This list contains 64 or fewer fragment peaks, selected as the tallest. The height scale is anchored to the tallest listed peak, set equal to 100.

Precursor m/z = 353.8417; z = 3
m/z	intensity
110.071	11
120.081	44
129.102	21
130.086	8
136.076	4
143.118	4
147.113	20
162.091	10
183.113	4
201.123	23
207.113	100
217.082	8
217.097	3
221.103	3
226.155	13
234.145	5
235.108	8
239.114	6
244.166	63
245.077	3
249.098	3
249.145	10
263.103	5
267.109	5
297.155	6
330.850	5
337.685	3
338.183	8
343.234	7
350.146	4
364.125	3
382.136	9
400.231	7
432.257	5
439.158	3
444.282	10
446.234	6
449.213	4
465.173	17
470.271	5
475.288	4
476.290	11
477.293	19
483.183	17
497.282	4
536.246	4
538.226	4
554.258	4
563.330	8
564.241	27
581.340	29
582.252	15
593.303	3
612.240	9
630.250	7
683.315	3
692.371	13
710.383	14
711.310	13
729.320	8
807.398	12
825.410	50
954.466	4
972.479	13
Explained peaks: Imm-H 110.071 | Imm-F 120.081 | y1-H2O 129.102 | y1-NH3 130.086 | y1 147.113 | int(TV-H2O) 183.113 | int(TV) 201.123 | a2 207.113 | int(DE-CO) 217.082 | b2-H2O 217.097 | int(HT-H2O) 221.103 | y2-H2O 226.155 | b2 235.108 | int(HT) 239.114 | y2 244.166 | int(DE) 245.077 | int(EH-H2O) 249.098 | int(FD) 263.103 | int(EH) 267.109 | int(HTV) 338.183 | y3 343.234 | int(DEH-H2O) 364.125 | int(DEH) 382.136 | y4 444.282 | int(DEHT) 483.183 | y5-H2O 563.330 | y5 581.340 | y6-H2O 692.371 | y6 710.383 | y7-H2O 807.398 | y7 825.410 | y8-H2O 954.466 | y8 972.479
Peptide matches:
1. SFDEHTVPK (prob. 99%)
Elemental formula: C47H70N12O16; Backbone bonds with an ion: 8 of 8; Protein: Supervillin (Svil, Q8K4L3); Neutral mass: 1058.503 Da

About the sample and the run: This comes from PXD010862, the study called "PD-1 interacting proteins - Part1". In terms of species, the sample is from Mus musculus. The study identifies proteins interacting with the coinhibitory receptor PD-1 in primary mouse CD4+ effector T cells by affinity purification of endogenously Twin-Strep-tagged PD-1 followed by mass spectrometry. Cells from PD-1-OST knock-in mice and from wild-type control mice were left unstimulated or treated with pervanadate for 2, 5 or 15 min, in three independent biological replicates. Conditions of this sample: material: CD4+ effector T cells; extract: Strep-Tactin affinity purification of PD-1 complexes. The peptides result from digestion with trypsin. Data were collected on Orbitrap Fusion Lumos. Fragment m/z values are singly charged equivalents where a charge could be assigned, and as recorded otherwise.